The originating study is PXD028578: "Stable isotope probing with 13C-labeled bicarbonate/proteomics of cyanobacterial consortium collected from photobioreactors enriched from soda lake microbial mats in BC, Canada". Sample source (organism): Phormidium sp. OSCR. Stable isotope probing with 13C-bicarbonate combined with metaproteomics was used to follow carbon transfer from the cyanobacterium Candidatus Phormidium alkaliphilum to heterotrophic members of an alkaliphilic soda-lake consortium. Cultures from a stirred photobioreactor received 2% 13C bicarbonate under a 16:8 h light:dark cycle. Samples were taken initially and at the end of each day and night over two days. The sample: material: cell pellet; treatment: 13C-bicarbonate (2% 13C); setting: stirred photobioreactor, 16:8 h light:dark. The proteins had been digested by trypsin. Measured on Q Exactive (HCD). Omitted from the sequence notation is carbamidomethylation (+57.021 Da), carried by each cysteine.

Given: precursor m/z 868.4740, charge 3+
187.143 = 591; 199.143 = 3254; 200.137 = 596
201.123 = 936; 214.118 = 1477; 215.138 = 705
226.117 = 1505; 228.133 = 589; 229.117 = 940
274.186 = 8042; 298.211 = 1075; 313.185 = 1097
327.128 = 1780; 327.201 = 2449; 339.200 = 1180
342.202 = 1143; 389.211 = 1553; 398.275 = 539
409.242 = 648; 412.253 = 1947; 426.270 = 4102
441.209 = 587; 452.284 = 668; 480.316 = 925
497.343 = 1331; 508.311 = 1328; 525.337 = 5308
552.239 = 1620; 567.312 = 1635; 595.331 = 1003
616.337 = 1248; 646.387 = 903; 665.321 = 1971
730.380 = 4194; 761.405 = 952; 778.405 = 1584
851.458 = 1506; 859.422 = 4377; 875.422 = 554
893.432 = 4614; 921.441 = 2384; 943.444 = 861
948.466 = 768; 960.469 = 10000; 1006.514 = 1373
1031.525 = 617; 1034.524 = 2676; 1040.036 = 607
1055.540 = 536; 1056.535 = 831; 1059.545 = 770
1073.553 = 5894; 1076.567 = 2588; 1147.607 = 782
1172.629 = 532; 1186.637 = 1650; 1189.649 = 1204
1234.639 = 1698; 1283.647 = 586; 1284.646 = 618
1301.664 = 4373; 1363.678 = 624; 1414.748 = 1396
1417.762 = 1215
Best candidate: VVVNLPNDPQLIDILTENNLDVR (confidence 99%)
PTMs: none
Chemical formula: C114H191N31O38
Error: +1.4 ppm
Matched intensity: 81%
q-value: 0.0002
Precursor neutral mass: 2602.400 Da
Labelled peaks: 274.186: y2 +VR; 389.211: y3 +D; 616.337: y5 +NL; 730.380: y6 +N; 859.422: y7 +E; 960.469: y8 +T; 1073.553: y9 +L; 1186.637: y10 +I; 1301.664: y11 +D; 1414.748: y12 +I; 1040.036: y18++; 199.143: b2 +VV; 298.211: b3 +V; 412.253: b4 +N; 525.337: b5 +L; 851.458: b8 +PND; 1076.567: b10 +PQ; 1189.649: b11 +L; 1417.762: b13 +ID; 943.444: y8-NH3; 1055.540: y9-H2O; 1056.535: y9-NH3; 1283.647: y11-H2O; 1284.646: y11-NH3; 1031.525: y18-NH3++; 508.311: b5-NH3; 1059.545: b10-NH3; 1172.629: b11-NH3; 497.343: a5; 187.143: internal-LT-CO; 200.137: internal-NL-CO; 201.123: internal-ID-CO; 214.118: internal-VN; 215.138: internal-LT; 226.117: internal-PQ; 228.133: internal-NL; 229.117: internal-ID; 313.185: internal-VVN; 327.128: internal-PND; 327.201: internal-VNL; 339.200: internal-PQL; 342.202: internal-LID; 426.270: internal-VVNL; 452.284: internal-PQLI; 552.239: internal-PNDPQ; 567.312: internal-PQLID; 665.321: internal-PNDPQL